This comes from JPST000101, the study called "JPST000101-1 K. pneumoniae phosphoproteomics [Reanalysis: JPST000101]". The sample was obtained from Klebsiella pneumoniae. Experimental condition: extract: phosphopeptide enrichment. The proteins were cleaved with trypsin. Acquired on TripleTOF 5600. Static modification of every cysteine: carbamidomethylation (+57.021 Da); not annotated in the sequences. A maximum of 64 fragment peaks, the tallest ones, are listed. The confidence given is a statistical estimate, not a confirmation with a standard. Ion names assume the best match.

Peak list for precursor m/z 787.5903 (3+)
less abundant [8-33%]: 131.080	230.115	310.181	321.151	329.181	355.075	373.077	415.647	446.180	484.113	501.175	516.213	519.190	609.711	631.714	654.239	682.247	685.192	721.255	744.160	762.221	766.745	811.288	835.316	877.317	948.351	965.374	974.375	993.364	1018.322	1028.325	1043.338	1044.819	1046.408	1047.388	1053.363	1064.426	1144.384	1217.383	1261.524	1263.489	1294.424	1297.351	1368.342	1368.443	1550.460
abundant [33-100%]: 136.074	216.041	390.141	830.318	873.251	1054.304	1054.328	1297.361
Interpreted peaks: 390.141 is y2 +Y(ph)K | 519.190 is y3 +E | 682.247 is y4 +Y | 811.288 is y5 +E | 1054.328 is y6 +Y(ph) | 1297.351 is y7 +Y(ph) | 1044.819 is y13^2 | 830.318 is b7 | 993.364 is b8 +Y | 1550.460 is b11 +AY(ph)Y(ph) | 501.175 is y3-H2O | 1046.408 is b9-H2O | 1047.388 is b9-NH3 | 766.745 is b11-H2O^2 | 131.080 is a2 | 965.374 is a8 | 373.077 is internal-Y(ph)E | 136.074 is imm(Y) | 216.041 is imm(Y(ph))
Best candidate: ASNKY(ph)GEYAY(ph)Y(ph)EYEY(ph)K 50% / ASNKY(ph)GEY(ph)AYY(ph)EYEY(ph)K 30% / ASNKY(ph)GEYAY(ph)YEY(ph)EY(ph)K 5%